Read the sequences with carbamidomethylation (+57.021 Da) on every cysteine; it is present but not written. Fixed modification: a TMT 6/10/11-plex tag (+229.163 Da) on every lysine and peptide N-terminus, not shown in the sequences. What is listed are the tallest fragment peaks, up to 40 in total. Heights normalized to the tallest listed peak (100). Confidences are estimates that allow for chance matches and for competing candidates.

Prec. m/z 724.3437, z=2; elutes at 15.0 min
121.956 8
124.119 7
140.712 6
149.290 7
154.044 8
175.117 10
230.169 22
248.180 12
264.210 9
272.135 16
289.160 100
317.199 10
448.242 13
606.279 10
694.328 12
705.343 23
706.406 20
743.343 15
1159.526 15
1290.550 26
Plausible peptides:
1. SMQEHTTDNR [99%]
PTMs: only the fixed ones | Mass error: +0.3 ppm | Bond coverage: 6 of 9 | Residues whose order the peaks leave open: Q3-E4, T6-D8
Marked peaks:
121.956 8 ?
124.119 7 ?
140.712 6 ?
149.290 7 ?
154.044 8 ?
175.117 10 y1+
230.169 22 tag ion
248.180 12 ?
264.210 9 ?
272.135 16 y2-NH3+
289.160 100 y2+
317.199 10 b1+
448.242 13 b2+
606.279 10 y5+
694.328 12 ?
705.343 23 b4+
706.406 20 ?
743.343 15 y6+
1159.526 15 b8+
1290.550 26 ?

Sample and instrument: Organisms in this study: Homo sapiens and Mus musculus. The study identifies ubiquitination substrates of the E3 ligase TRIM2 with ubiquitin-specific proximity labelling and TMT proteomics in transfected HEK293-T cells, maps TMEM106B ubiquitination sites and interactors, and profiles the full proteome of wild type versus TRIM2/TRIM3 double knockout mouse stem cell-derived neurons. Lysis, reduction/alkylation, SP3 trypsin digestion, TMT isobaric labelling, pooling, offline high pH reversed-phase fractionation; nanoLC C18 with DDA on Orbitrap Fusion Lumos, positive mode. Conditions of this sample: method: TMT isobaric labelling, high pH reversed-phase fractionation, nanoLC-MS/MS DDA; fraction: fraction 3. Proteolysis: trypsin. The method of fragmentation was HCD.